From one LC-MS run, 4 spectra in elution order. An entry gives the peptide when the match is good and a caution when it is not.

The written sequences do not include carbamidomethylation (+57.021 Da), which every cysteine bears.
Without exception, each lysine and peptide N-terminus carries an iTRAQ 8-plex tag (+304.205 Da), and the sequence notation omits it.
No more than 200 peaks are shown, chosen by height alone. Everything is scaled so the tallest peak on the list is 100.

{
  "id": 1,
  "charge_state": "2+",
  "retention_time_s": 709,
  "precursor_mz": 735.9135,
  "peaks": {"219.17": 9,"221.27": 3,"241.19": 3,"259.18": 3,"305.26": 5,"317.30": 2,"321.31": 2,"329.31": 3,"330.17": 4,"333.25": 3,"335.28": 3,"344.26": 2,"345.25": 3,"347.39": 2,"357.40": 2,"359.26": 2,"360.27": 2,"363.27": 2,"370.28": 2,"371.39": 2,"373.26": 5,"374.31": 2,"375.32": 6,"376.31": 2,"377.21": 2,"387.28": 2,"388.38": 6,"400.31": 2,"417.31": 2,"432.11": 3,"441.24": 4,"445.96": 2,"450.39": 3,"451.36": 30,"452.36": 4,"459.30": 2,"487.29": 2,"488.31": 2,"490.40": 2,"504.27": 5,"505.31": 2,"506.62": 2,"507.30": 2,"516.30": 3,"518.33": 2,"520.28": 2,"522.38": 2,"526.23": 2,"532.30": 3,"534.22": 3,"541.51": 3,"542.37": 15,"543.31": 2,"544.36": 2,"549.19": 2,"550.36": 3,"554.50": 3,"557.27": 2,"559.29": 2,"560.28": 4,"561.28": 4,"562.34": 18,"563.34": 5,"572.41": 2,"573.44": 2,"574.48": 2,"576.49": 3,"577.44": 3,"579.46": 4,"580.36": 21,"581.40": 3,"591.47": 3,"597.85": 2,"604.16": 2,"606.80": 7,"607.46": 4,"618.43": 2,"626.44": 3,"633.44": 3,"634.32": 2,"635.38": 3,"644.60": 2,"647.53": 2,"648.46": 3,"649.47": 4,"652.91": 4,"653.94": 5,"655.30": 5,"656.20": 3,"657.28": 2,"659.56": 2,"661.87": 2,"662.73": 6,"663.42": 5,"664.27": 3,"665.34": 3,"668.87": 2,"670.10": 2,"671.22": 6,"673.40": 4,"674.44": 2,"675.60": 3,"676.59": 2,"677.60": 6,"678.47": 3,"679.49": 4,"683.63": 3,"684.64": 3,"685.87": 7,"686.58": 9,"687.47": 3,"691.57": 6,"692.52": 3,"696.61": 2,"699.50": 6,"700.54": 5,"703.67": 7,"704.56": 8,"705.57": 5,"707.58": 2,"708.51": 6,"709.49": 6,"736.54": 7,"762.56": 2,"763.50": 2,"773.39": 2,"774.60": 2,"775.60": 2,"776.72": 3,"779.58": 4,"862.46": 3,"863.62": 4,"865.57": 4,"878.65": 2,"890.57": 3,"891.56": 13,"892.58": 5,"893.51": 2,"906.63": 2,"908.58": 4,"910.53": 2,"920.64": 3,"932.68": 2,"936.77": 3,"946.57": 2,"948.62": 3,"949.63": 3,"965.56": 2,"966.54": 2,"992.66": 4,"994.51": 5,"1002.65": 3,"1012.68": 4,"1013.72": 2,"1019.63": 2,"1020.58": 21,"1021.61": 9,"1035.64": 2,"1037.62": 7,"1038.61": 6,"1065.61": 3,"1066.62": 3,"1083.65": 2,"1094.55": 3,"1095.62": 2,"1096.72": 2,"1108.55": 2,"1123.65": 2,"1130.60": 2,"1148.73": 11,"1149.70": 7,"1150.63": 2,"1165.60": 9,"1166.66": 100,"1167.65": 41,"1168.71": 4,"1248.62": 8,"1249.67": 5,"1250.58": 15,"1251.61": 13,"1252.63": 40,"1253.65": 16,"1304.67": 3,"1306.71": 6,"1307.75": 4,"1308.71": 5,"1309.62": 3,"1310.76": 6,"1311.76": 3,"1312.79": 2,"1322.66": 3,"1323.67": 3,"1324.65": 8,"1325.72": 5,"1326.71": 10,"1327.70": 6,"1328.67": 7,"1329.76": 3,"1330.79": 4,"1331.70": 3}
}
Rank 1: unidentified

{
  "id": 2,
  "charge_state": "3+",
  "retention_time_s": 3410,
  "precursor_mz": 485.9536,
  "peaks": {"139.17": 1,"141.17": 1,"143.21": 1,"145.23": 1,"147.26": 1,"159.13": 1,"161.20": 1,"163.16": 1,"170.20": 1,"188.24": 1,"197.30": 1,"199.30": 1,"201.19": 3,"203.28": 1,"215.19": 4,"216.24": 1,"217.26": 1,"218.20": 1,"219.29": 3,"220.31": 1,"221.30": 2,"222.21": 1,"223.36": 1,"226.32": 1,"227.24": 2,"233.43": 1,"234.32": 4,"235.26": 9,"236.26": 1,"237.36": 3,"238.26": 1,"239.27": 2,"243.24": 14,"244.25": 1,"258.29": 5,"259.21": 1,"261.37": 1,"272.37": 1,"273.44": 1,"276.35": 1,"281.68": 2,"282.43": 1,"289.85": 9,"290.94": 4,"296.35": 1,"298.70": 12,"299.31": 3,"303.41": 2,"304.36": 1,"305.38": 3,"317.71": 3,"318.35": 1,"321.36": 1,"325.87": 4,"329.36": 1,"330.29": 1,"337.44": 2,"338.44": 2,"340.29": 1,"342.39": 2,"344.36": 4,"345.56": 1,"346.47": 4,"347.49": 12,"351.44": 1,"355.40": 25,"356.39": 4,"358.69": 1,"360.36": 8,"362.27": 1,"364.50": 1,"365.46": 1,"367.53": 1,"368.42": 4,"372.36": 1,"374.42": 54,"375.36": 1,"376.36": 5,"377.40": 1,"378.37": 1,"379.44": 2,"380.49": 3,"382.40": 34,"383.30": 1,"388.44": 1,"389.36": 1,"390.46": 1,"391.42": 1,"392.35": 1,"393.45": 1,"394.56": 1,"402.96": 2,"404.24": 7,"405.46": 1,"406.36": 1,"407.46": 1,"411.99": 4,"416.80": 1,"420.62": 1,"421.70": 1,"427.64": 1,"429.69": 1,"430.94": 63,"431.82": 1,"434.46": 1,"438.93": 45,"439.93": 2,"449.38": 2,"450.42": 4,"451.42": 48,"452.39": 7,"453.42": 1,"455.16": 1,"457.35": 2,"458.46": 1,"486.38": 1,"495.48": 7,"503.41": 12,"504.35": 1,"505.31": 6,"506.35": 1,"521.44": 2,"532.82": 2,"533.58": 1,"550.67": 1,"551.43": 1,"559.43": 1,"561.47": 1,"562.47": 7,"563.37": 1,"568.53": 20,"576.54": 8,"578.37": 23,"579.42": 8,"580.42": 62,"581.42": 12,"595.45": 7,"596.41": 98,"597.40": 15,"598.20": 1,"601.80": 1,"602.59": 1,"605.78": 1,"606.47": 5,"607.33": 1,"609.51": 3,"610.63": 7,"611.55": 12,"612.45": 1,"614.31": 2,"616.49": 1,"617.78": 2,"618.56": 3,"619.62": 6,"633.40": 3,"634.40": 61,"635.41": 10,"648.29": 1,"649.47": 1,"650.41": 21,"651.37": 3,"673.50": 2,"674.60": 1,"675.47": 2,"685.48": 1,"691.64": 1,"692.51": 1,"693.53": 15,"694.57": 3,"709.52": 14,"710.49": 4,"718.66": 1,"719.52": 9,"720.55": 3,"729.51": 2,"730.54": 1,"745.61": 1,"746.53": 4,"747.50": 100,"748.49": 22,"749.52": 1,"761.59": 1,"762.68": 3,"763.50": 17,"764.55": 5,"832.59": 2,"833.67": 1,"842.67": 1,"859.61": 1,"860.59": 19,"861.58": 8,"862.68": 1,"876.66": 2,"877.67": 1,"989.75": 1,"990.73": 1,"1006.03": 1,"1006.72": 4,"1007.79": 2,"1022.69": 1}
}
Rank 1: none found

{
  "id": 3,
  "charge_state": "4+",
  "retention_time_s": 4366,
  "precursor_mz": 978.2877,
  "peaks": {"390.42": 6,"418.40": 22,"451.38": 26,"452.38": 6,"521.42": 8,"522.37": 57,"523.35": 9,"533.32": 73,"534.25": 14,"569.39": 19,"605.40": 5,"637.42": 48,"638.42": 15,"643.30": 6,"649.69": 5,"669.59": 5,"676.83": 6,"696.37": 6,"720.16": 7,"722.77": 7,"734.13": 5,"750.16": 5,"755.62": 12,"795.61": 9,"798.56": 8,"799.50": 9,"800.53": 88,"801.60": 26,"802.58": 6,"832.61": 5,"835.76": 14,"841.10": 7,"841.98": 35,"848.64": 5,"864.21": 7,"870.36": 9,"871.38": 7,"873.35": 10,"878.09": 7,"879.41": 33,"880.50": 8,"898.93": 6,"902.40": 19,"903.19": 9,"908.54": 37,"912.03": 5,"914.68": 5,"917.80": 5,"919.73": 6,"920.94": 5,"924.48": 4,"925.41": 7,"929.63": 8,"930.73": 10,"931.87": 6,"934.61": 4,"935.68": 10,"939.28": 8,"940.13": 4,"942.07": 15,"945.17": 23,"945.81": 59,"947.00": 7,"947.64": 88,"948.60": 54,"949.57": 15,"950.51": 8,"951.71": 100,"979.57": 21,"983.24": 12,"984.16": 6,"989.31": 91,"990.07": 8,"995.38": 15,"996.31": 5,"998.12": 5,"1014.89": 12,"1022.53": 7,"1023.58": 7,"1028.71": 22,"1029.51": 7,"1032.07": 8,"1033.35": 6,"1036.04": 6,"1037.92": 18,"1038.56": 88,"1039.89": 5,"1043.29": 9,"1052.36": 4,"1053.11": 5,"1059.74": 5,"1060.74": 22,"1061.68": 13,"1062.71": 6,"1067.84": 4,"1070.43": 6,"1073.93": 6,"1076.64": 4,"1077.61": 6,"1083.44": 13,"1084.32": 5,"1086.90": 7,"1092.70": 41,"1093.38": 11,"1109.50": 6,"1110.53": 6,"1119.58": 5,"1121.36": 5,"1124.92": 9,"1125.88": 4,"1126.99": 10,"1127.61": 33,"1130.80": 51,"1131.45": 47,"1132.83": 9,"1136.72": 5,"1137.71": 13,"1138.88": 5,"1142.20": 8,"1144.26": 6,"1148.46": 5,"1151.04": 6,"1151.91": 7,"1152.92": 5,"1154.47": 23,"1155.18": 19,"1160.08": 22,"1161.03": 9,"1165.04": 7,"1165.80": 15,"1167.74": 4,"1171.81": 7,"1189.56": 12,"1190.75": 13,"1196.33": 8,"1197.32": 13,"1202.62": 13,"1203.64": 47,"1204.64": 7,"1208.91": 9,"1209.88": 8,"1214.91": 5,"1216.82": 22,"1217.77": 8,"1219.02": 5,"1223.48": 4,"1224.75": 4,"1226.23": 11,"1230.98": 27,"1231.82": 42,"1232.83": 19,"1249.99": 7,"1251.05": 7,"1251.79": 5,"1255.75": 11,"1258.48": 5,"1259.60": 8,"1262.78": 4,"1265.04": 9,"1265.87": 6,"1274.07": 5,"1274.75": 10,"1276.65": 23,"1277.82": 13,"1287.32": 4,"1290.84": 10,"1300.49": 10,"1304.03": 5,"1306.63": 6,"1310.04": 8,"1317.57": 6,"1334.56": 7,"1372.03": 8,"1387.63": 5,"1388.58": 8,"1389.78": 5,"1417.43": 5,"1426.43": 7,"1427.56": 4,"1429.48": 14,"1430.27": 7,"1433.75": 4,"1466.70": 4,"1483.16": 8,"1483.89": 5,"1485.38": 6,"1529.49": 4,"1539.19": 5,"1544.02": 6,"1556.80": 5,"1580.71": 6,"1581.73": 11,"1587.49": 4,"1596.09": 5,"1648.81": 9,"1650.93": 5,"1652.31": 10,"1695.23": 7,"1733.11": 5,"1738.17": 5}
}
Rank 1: INGKDSIEKEHVEEISELFYDAK, fairly high, 95%
Explained peaks: {"418.40": "b1", "451.38": "y1", "452.38": "y1 M+1", "522.37": "y2", "523.35": "y2 M+1", "637.42": "y3", "638.42": "y3 M+1", "800.53": "y4", "801.60": "y4 M+1", "947.64": "y5", "948.60": "y5 M+1", "1060.74": "y6", "1061.68": "y6 M+1", "1136.72": "b5", "1189.56": "y7", "1276.65": "y8", "1277.82": "y8 M+1"}

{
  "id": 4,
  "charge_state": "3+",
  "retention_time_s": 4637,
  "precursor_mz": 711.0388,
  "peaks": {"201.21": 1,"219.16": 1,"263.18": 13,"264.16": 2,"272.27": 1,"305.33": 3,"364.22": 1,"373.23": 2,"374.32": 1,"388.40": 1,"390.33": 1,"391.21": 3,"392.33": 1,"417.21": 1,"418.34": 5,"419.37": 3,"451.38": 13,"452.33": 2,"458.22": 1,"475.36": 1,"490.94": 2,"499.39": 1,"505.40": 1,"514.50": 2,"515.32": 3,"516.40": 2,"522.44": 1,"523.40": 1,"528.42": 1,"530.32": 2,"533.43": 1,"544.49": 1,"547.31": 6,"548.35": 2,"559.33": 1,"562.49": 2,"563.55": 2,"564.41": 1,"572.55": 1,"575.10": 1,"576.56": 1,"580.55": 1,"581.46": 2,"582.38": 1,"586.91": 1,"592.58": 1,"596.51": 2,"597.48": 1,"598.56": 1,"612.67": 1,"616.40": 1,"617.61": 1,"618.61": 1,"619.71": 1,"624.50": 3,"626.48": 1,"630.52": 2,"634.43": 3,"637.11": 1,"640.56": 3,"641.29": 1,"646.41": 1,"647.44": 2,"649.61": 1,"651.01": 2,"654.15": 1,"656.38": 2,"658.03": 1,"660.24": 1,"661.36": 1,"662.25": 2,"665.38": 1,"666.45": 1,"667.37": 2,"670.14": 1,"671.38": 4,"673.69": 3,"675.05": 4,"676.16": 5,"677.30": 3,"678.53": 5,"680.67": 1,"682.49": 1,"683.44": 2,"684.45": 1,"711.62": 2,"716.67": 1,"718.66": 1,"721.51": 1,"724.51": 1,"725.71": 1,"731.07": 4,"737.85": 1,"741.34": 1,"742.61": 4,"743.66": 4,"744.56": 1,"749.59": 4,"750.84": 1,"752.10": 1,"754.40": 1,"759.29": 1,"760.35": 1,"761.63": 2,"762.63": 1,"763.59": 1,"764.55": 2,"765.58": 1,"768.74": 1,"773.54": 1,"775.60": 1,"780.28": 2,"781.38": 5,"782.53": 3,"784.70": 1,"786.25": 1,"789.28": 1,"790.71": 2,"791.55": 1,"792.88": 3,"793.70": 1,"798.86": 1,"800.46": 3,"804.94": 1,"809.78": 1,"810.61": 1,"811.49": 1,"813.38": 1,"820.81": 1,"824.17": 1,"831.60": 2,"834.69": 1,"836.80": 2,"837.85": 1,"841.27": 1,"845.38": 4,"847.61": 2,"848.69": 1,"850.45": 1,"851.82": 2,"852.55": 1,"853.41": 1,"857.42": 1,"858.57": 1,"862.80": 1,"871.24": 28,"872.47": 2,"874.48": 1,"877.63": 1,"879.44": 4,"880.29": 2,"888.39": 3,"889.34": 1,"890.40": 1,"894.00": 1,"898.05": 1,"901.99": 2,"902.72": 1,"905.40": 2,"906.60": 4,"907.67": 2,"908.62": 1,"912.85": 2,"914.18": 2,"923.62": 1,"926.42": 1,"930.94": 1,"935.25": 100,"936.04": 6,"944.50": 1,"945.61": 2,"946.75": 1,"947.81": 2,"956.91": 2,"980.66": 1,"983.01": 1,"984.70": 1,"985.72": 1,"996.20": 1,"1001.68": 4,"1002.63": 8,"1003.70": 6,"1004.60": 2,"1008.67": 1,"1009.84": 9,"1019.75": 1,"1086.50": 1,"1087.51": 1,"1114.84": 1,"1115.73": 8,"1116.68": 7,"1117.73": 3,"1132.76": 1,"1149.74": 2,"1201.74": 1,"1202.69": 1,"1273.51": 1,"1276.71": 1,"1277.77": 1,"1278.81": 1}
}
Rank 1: not identified

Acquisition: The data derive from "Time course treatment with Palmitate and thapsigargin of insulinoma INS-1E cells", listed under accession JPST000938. The sample was sourced from Rattus rattus. Sample details: material: INS-1E insulinoma cells; strain: INS-1E. The digestion used trypsin. Which instrument and fragmentation? LTQ Orbitrap Velos and CID. Fragment tolerance: 0.5 m/z.